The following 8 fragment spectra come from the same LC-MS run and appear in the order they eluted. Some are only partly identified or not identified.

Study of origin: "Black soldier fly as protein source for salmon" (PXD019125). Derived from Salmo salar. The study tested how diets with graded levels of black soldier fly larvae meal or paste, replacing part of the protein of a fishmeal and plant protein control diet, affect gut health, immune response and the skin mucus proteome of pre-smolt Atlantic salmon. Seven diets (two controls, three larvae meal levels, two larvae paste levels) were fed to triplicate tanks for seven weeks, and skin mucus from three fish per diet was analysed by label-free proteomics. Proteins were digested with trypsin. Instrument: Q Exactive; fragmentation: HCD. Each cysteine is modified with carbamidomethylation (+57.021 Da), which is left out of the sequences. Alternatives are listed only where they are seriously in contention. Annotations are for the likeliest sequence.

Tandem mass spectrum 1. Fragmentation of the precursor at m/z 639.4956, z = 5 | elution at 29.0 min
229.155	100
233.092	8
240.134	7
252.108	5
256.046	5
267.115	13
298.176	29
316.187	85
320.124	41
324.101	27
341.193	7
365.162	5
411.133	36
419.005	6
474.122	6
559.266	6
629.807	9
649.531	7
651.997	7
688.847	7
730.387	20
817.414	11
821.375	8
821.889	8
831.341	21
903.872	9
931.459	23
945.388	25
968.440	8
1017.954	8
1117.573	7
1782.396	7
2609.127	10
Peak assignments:
m/z 341.193: y(3) +GHK
m/z 730.387: y(7)
m/z 817.414: y(8) +S
m/z 931.459: y(9) +N
m/z 559.266: y(10) 2+ +W
m/z 968.440: y(17) 2+
m/z 1017.954: y(18) 2+ +V
m/z 831.341: b(7)
m/z 945.388: b(8) +N
m/z 821.375: b(21) 3+
m/z 267.115: a(2)
Potential peptides:
1. MYLHNDGNLVVEKDGEEMWNSSSSKGHK isolated at M+2: 90%
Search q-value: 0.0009

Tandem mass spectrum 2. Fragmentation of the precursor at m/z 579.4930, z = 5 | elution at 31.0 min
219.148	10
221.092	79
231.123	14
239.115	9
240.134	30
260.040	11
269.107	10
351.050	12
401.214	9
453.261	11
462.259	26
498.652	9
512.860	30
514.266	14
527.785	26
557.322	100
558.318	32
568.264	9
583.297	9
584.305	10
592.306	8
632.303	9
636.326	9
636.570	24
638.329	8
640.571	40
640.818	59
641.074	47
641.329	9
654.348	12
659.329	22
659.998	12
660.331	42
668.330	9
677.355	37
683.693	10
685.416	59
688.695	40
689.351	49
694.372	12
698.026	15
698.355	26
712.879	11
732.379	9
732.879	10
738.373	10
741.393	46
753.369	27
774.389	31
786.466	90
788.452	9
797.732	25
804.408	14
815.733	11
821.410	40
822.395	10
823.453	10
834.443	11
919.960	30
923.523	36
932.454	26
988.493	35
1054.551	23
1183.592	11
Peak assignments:
m/z 557.322: y(4)
m/z 685.416: y(5) +K
m/z 786.466: y(6) +T
m/z 923.523: y(7) +H
m/z 462.259: y(7) 2+
m/z 527.785: y(8) 2+ +M
m/z 1183.592: y(9) +E
m/z 592.306: y(9) 2+
m/z 677.355: y(11) 2+ +GL
m/z 712.879: y(12) 2+ +A
m/z 741.393: y(13) 2+ +G
m/z 834.443: y(14) 2+ +W
m/z 988.493: y(17) 2+ +HGN
m/z 659.329: y(17) 3+
m/z 797.732: y(21) 3+
m/z 821.410: y(22) 3+ +A
m/z 221.092: b(2) +GY
m/z 660.331: b(7)
m/z 1054.551: b(10) +EKH
m/z 919.960: b(18) 2+
m/z 453.261: y(7)-H2O 2+
m/z 583.297: y(9)-H2O 2+
m/z 732.379: y(13)-H2O 2+
m/z 732.879: y(13)-NH3 2+
m/z 239.115: int. HT
m/z 240.134: int. PAA
m/z 269.107: int. MH
m/z 584.305: int. PAASEK
Potential peptides:
1. GYLPAASEKHGNWGAGLEMHTKPWVR isolated at M+1: 99%
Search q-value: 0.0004

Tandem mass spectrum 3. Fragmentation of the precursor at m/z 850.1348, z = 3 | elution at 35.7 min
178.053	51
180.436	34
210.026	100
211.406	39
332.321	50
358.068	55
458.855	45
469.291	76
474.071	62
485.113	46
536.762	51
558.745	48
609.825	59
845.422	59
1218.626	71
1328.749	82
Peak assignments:
m/z 1218.626: y(11)
m/z 609.825: y(11) 2+
m/z 469.291: b(8) 2+
m/z 1328.749: b(11) +IYD
Potential peptides:
1. ITRPELKVIYDPDEKFEVGVAK isolated at M+2: 30%
2. LTRPELKVIYDPDEKFEVGVAK isolated at M+2: 30%

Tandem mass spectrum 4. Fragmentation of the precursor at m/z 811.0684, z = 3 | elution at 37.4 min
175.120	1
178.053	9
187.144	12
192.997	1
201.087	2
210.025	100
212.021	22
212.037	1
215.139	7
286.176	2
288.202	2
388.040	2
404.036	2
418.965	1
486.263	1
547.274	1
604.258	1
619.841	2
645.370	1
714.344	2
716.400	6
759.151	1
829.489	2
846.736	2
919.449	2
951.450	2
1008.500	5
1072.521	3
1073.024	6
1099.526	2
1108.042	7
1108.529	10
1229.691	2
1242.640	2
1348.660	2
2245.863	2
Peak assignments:
m/z 645.370: y(6)
m/z 716.400: y(7) +A
m/z 829.489: y(8) +L
m/z 951.450: y(17) 2+
m/z 1072.521: y(19) 2+ +EI
m/z 1108.042: y(20) 2+ +A
m/z 215.139: b(2) +TL
m/z 286.176: b(3) +A
m/z 1099.526: y(20)-NH3 2+
m/z 187.144: a(2)
m/z 1073.024: y(19) 2+ isotope
Potential peptides:
1. TLAEINENRDDAEELAAQRLSA isolated at M+2: 90%
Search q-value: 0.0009

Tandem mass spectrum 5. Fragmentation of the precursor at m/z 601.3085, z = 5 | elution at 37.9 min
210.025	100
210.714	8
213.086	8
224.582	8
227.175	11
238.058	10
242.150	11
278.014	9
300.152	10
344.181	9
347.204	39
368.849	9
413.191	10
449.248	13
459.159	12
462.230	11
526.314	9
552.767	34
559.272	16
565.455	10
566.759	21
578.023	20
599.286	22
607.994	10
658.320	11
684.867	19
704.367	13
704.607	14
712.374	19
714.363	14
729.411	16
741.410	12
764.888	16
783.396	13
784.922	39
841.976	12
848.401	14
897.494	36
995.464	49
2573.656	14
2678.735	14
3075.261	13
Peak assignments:
m/z 347.204: y(3) +ATR
m/z 462.230: y(4) +D
m/z 599.286: y(5) +H
m/z 300.152: y(5) 2+
m/z 712.374: y(6) +I
m/z 897.494: y(8) +GK
m/z 449.248: y(8) 2+
m/z 684.867: y(12) 2+
m/z 741.410: y(13) 2+ +I
m/z 784.922: y(14) 2+ +S
m/z 344.181: int. ITE
Potential peptides:
1. TSPTGRDYSAFHLSITELQGKIHDATR isolated at M+1: 90%
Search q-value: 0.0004

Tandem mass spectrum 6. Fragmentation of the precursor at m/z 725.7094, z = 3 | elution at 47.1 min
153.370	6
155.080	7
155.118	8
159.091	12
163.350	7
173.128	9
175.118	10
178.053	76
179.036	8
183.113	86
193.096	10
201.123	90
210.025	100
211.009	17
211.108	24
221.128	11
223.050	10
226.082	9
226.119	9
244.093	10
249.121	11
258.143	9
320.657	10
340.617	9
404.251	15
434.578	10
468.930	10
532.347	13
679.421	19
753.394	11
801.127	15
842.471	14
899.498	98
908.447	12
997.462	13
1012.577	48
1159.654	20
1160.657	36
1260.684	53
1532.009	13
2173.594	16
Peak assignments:
m/z 404.251: y(4)
m/z 532.347: y(5) +K
m/z 679.421: y(6) +F
m/z 842.471: y(7) +Y
m/z 899.498: y(8) +G
m/z 1012.577: y(9) +L
m/z 1159.654: y(10) +F
m/z 1260.684: y(11) +T
m/z 211.108: b(2)-H2O
m/z 997.462: b(9)-H2O
m/z 201.123: a(2)
m/z 226.082: int. NE-H2O
m/z 244.093: int. NE
m/z 258.143: int. SGI
m/z 1160.657: y(10) isotope
Potential peptides:
1. EVQNNESLTFLGYFKSGIK isolated at M+1: 45%
2. EVQNNESITFLGYFKSGIK isolated at M+1: 45%

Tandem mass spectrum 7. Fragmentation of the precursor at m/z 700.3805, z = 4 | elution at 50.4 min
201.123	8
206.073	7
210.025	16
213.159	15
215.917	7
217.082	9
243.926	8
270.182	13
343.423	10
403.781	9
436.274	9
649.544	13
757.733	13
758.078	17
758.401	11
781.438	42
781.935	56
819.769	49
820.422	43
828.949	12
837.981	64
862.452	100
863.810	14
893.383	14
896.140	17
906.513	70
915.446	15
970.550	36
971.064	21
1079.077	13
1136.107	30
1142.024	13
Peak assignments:
m/z 781.438: y(13) 2+
m/z 837.981: y(14) 2+ +I
m/z 906.513: y(15) 2+ +H
m/z 970.550: y(16) 2+ +K
m/z 1136.107: y(19) 2+ +DSE
m/z 757.733: y(19) 3+
m/z 819.769: y(20) 3+ +W
m/z 862.452: y(22) 3+ +GA
m/z 213.159: b(2) +IV
m/z 270.182: b(3) +G
m/z 201.123: int. IS
m/z 217.082: int. SE
m/z 781.935: y(13) 2+ isotope
Potential peptides:
1. IVGAWDSEKHISQGTEILIEFIRR isolated at M+1: 90%
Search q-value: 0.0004

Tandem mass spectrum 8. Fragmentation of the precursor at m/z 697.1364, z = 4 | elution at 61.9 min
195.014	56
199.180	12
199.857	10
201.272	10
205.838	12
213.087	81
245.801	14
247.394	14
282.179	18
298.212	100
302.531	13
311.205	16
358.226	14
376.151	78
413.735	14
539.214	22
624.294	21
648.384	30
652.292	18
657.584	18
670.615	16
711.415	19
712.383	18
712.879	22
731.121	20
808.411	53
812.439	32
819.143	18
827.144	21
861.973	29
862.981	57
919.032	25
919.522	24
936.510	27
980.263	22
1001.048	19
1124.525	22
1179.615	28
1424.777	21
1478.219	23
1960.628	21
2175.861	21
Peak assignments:
m/z 648.384: y(5)
m/z 808.411: y(6) +C
m/z 936.510: y(7) +K
m/z 1179.615: y(10) +SGV
m/z 712.383: y(12) 2+ +ML
m/z 812.439: y(14) 2+ +TV
m/z 861.973: y(15) 2+ +V
m/z 298.212: b(3) +ALL
m/z 376.151: int. PDY
m/z 539.214: int. PDYY
m/z 652.292: int. PDYYL
m/z 712.879: y(12) 2+ isotope
Potential peptides:
1. ALLLPDYYLVTVMLSGVKCPTFKR isolated at M+1: 90%
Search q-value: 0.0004